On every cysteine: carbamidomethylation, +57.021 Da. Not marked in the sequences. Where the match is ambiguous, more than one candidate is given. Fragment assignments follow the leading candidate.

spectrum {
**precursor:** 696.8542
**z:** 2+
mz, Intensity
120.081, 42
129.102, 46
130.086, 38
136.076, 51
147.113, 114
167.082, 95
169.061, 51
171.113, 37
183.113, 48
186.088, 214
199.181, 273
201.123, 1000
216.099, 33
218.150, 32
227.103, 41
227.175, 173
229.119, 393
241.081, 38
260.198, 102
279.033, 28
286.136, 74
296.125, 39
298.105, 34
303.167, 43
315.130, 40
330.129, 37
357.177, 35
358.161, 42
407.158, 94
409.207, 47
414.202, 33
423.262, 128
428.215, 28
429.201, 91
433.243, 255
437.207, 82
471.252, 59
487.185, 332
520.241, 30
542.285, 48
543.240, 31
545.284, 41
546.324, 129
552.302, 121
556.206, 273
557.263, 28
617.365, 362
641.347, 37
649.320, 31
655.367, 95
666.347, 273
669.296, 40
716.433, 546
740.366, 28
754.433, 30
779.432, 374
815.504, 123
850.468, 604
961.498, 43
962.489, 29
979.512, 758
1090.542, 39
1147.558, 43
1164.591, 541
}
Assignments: y1 +K (147.113); y2 +L (260.198); y3 +Y (423.262); y4 +E (552.302); y5 +N (666.347); y6 +L (779.432); y7 +A (850.468); y8 +E (979.512); y10 +GQ (1164.591); b2 +DL (229.119); b3 +G (286.136); b4 +Q (414.202); b5 +E (543.240); y1-H2O (129.102); y1-NH3 (130.086); y5-NH3 (649.320); y8-H2O (961.498); y8-NH3 (962.489); y9-NH3 (1090.542); y9-H2O++ (545.284); y10-NH3 (1147.558); a2 (201.123); int. LG (171.113); int. GQ (186.088); int. GQE (315.130); int. LNE (357.177); int. NEY (407.158); int. LGQE (428.215); int. LNEY (520.241); imm Y (136.076)
Top candidate: DLGQEALNEYLK
Probability correct: 0.99
Competing matches: none in contention
Mods: none
Chemical formula: C61H97N15O22
Monoisotopic mass: 1391.6933 Da
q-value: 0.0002
Stretches of unproven order: D1-L2

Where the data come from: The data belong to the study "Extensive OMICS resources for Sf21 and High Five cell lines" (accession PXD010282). Species listed for the study: Spodoptera frugiperda and Trichoplusia ni. Recorded for this sample: strain: High Five; material: cells; extract: tryptic peptides, high pH reversed-phase prefractionated; method: MaxQuant Andromeda peak list, HCD FTMS. The enzyme used for digestion was trypsin. Fragment peaks have been charge-reduced to 1+ wherever their charge could be determined.